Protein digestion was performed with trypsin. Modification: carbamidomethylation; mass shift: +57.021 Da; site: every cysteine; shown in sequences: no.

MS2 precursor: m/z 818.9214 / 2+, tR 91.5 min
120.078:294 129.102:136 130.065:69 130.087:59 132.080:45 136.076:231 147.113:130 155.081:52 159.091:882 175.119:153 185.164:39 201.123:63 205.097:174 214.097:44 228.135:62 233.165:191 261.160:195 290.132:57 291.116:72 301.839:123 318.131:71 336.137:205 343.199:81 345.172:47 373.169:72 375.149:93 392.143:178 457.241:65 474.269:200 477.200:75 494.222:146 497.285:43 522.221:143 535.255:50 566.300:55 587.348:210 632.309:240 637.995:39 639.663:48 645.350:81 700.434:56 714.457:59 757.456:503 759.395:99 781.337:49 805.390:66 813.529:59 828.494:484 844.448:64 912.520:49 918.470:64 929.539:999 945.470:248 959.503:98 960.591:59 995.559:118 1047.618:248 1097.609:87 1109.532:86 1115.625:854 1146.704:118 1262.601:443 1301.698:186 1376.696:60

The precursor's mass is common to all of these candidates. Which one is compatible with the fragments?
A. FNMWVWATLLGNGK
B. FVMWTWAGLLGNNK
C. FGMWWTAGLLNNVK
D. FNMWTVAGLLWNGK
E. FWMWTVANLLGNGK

C, i.e. FGMWWTAGLLNNVK. Matched b and y ions by option: 1 for A, 3 for B, 12 for C, 1 for D and 1 for E.

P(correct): 99%
Marked peaks: y(1) 147.113, y(4) 474.269, y(5) 587.348, y(6) 700.434, y(7) 757.456, y(8) 828.494, y(9) 929.539, y(10) 1115.625, y(11) 1301.698, b(2) 205.097, b(3) 336.137, b(4) 522.221, y(1)-H2O 129.102, y(1)-NH3 130.087, y(3)-NH3 343.199, y(4)-NH3 457.241, y(9)-NH3 912.520, y(10)-H2O 1097.609, b(3)-H2O 318.131, a(4) 494.222, int LN 228.135, int WW-CO 345.172, int WW 373.169, int GMW 375.149, immonium W 159.091